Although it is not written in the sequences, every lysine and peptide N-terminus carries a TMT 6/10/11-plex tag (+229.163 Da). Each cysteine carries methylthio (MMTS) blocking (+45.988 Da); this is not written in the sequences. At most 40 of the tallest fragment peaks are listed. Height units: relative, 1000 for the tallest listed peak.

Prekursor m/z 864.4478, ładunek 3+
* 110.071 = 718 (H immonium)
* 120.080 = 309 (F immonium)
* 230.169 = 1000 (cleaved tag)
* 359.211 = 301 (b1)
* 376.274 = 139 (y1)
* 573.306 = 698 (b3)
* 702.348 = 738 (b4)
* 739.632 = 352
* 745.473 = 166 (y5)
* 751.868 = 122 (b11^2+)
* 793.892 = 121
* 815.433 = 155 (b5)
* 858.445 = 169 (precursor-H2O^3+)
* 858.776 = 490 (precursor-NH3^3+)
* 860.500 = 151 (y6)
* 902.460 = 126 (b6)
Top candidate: EVDELSQSFHTTQDGAQLK
Confidence: 99%
Modifications: only the fixed ones; Chemical formula: C106[13C]8H181N27[15N]2O39; Precursor error: -2.5 ppm; Bond coverage: 9 of 18; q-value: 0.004; From protein: Protein Niban 1 (Niban1, Q9ESN0)

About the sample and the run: The study's record names Mus musculus and Rattus norvegicus. Digestion of the proteins employed trypsin. Recorded on Q Exactive HF.